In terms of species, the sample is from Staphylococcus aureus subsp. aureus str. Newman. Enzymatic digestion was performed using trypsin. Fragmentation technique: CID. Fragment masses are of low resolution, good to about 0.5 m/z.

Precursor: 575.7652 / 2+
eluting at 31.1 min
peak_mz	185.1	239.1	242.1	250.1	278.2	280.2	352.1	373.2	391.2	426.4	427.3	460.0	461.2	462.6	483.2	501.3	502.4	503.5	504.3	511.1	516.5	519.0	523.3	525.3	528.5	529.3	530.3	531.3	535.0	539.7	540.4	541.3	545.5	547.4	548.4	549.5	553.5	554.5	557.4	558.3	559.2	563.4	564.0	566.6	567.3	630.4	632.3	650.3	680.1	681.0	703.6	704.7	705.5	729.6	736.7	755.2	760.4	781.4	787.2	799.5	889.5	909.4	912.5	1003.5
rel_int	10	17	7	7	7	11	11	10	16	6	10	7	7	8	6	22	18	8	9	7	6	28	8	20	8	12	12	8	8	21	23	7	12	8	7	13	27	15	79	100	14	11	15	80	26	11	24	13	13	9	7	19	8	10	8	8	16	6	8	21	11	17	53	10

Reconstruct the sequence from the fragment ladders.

The precursor is at m/z 575.7652, its charge is 2+, and its neutral mass is 1149.516 Da.

y ions: C-terminus first, starting mass water plus a proton (19.018):
y 391.2: +372.2 = tentatively W + W
y 650.3: +259.1 = a gap that fits C(+57.02) + V, or K/Q + M (order open)
y 781.4: +131.1 = M
y 909.4: +128.0 = K/Q
The gap from the last y ion to the whole peptide (MH+) is 241.1, which corresponds to a gap that fits K/Q + L/I (order open)

Series: b; read from: N-terminus; start: a proton (1.007):
b 501.3: +500.3 = unidentified residues
b 632.3: +131.0 = M
b 760.4: +128.1 = K/Q
b 889.5: +129.1 = E
b 1003.5: +114.0 = N
Spacing between the final b ion and MH+ minus water: 129.0 = E

Reading, N- to C-terminus: <gap 241.1>(K/Q)MM(K/Q)ENE (unresolved stretches are given as masses).

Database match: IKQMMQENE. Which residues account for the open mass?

- IK: calculated 241.179, observed 241.1
Its calculated mass is 1149.516 Da, and the precursor gives 1149.516.

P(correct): 99%
Identified fragments: 566.6 p-H2O^2+, 632.3 b5, 501.3 b4, 909.4 y7, 391.2 y3, 760.4 b6, 650.3 y5, 889.5 b7, 1003.5 b8, 483.2 b4-H2O, 781.4 y6